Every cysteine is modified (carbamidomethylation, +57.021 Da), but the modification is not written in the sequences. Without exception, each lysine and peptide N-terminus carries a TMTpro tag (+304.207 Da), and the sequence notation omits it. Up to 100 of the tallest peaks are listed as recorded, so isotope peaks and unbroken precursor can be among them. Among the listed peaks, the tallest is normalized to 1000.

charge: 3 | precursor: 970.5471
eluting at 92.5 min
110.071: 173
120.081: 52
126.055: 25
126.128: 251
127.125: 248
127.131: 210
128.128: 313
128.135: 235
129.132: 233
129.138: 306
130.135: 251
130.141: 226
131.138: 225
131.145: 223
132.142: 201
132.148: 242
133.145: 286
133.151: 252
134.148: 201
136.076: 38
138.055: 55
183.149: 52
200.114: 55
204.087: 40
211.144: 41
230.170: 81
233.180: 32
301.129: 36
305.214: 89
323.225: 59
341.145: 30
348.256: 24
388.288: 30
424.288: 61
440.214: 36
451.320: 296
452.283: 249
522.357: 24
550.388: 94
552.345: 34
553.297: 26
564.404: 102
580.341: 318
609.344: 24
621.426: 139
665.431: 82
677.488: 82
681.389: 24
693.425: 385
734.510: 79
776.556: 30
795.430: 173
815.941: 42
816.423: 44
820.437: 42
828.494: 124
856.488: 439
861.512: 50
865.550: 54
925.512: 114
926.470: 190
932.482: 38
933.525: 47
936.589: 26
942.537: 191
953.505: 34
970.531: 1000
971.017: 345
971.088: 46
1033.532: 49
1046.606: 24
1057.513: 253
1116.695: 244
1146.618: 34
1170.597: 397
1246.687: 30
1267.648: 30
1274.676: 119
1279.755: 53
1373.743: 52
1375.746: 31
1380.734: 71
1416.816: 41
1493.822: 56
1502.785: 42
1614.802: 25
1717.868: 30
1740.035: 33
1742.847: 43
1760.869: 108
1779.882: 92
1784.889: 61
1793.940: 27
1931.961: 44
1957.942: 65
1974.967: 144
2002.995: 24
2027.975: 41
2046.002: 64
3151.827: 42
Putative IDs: {"FTQNMMLPIIHYPNEVIIK": 0.98}
Formula: C123[13C]14H219N27[15N]4O33S2; Calculated monoisotopic mass: 2908.6204 Da; Precursor mass error: -0.3 ppm; Matched intensity: 56%; From protein: Reticulon 4 interacting protein 1 (Rtn4ip1, A0ABK0LH61); Position in protein: 59-77; Precursor neutral mass: 2908.619 Da
Matched peaks:
immonium H	110.071
immonium F	120.081
tag reporter	126.128
tag reporter	127.125
tag reporter	127.131
tag reporter	128.128
tag reporter	128.135
tag reporter	129.132
tag reporter	129.138
tag reporter	130.135
tag reporter	130.141
tag reporter	131.138
tag reporter	131.145
tag reporter	132.142
tag reporter	132.148
tag reporter	133.145
tag reporter	133.151
tag reporter	134.148
immonium Y	136.076
intact tag	305.214
internal PNE	341.145
a1	424.288
internal PNEV	440.214
y1	451.320
b1	452.283
internal PNEVI	553.297
y2	564.404
y3	677.488
b3	681.389
y4	776.556
b4	795.430
b11 2+	815.941
y12-H2O 2+	861.512
b5	926.470
b6	1057.513
y7	1116.695
b7	1170.597
b8	1267.648
y8	1279.755
b9	1380.734
y9	1416.816
b10	1493.822
y12	1740.035
b12	1793.940

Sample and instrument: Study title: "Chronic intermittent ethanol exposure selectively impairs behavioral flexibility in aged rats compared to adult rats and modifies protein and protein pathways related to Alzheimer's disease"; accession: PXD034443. organism=Rattus norvegicus. Digestion: trypsin. The mass spectrometer used for acquisition was Q Exactive HF.